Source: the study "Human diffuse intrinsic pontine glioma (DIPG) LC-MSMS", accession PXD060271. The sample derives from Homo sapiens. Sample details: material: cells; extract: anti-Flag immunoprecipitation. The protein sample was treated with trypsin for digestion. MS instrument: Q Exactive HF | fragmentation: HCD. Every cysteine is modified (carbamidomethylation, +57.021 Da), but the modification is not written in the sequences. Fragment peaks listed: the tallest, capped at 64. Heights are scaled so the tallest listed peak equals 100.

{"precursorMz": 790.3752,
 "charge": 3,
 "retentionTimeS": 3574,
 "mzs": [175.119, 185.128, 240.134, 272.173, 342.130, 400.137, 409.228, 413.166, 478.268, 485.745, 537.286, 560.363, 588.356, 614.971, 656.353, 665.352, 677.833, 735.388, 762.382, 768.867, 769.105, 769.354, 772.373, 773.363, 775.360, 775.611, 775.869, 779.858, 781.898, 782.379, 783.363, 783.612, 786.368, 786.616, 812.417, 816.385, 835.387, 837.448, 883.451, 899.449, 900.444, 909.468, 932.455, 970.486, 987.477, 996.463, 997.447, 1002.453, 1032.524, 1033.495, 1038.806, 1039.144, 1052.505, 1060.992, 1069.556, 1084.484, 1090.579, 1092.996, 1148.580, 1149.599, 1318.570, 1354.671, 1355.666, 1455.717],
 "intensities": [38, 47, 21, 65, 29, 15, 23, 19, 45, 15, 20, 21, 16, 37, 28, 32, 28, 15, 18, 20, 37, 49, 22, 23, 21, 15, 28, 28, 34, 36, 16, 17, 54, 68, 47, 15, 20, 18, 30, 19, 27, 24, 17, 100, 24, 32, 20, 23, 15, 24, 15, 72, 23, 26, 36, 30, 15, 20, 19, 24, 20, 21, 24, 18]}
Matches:
  AIEEGVNHM[Oxidation]W[Oxidation]TVSAFQQHPR, probability 70%
Observed mass: 2368.104 Da
Assignments: 175.119 [y1], 272.173 [y2], 409.228 [y3], 537.286 [y4], 665.352 [y5], 812.417 [y6], 883.451 [y7], 970.486 [y8], 485.745 [y8++], 1069.556 [y9], 1092.996 [y18++], 185.128 [b2], 997.447 [b9], 1354.671 [y11-H2O], 1355.666 [y11-NH3], 677.833 [y11-H2O++], 1455.717 [y12-CH4SO], 1060.992 [y18-CH4SO++], 1084.484 [y18-NH3++]